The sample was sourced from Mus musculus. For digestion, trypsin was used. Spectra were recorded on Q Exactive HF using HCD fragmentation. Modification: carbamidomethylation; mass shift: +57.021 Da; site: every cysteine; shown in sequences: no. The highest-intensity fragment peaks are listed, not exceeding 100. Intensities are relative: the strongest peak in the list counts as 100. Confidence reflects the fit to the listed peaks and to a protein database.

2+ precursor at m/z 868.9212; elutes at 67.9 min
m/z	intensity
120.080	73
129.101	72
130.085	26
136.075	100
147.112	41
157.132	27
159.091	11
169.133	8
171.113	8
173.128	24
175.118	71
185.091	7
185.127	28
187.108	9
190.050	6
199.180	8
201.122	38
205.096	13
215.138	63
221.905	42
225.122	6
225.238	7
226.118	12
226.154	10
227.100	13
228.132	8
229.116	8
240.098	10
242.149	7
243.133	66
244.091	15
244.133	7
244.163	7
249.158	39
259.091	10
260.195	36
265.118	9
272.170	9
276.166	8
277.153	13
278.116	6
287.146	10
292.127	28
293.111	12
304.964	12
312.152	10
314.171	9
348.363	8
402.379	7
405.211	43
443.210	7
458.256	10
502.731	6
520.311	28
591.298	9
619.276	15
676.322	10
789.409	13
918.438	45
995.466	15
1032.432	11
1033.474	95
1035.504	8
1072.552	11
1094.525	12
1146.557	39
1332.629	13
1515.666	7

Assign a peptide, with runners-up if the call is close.
IYQWIN(deam)ELSSPETR
Probability: 0.99

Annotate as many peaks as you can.
175.118 y1, 276.166 y2, 676.322 y6, 789.409 y7, 1033.474 y9, 1146.557 y10, 277.153 b2, 405.211 b3, 1332.629 b11, 249.158 a2, 136.075 Imm-Y, 159.091 Imm-W